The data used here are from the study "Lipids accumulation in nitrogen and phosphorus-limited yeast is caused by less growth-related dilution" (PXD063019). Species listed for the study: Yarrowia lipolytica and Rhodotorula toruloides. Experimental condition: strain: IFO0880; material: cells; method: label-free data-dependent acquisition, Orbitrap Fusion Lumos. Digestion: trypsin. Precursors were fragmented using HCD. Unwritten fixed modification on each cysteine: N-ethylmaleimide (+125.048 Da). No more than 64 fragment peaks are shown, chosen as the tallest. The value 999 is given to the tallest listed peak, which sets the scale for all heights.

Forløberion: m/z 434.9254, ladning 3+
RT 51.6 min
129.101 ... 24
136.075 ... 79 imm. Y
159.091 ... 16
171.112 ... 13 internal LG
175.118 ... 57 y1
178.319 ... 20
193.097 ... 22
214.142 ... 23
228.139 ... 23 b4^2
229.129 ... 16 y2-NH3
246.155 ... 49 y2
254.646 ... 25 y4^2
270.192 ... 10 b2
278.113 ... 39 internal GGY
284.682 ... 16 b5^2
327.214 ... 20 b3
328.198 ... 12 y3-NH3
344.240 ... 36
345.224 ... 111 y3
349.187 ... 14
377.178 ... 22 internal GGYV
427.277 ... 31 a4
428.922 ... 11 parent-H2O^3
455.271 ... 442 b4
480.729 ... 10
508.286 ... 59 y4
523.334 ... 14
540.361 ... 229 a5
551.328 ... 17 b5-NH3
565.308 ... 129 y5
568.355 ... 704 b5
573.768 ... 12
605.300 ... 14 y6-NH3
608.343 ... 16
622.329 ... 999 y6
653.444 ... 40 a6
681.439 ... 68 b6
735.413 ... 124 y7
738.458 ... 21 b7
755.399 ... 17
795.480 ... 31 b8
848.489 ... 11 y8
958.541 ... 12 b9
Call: RLGQLLGGYVAR
Estimated probability: 0.99
Modifications: none | Precursor mass error: -1.9 ppm | Explained intensity: 94%